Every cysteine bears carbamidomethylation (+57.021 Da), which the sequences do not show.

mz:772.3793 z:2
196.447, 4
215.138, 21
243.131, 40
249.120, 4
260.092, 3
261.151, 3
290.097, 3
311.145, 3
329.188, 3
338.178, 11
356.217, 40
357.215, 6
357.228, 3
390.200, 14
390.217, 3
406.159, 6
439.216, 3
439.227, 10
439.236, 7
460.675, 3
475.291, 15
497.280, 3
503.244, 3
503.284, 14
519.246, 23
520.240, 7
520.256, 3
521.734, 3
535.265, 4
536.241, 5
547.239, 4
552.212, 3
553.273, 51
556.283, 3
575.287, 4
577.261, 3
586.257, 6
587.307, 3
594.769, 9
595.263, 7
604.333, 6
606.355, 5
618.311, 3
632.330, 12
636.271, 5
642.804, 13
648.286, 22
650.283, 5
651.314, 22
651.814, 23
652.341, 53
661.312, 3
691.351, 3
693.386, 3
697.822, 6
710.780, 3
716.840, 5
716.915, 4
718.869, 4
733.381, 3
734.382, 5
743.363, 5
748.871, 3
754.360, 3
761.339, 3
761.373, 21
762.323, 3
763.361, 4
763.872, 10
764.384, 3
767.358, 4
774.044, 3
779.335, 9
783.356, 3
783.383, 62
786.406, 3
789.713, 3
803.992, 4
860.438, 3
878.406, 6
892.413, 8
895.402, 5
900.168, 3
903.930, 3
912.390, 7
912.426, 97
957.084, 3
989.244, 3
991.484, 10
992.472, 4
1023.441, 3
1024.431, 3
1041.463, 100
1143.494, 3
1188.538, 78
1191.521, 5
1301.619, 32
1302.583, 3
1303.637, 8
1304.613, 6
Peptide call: LEIFEEMVNTYR, 0.99
Molecular formula: C69H106N16O22S; Theoretical neutral mass: 1542.7388 Da; Precursor error: +3.4 ppm; Matched intensity: 75%; Bond coverage: 9 of 11; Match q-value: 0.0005; Source protein: Glutamyl-tRNA(Gln) amidotransferase subunit E (gatE, A0ABY6HRA0); Residues: 506-517; Species: Candidatus Lokiarchaeum; Observed mass: 1542.744 Da; Order taken from the database: L1-E2, Y11-R12
Explained peaks:
a2	215.138
b2	243.131
y2	338.178
b3	356.217
internal EIF	390.200
internal FEE	406.159
y3	439.227
a4	475.291
b4	503.284
internal EIFE	519.246
y4-H2O	535.265
y4-NH3	536.241
y4	553.273
y9-NH3++	586.257
y9++	594.769
a5	604.333
b5	632.330
y10-NH3++	642.804
y10++	651.314
y10++ 13C	651.814
y5	652.341
a6	733.381
b6-H2O	743.363
b6	761.373
p-H2O++	763.361
p-NH3++	763.872
y6	783.383
b7	892.413
y7-NH3	895.402
y7	912.426
b8	991.484
y8-NH3	1024.431
y8	1041.463
y9	1188.538
y10	1301.619

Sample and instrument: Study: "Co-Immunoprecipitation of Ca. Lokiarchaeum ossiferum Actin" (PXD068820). Taxon: Candidatus Lokiarchaeum ossiferum. The sample: material: formaldehyde-crosslinked cell lysate; treatment: IgG beads (control); extract: immunoprecipitation, on-bead digest. Protease used: trypsin. Mass spectrometer used: timsTOF HT.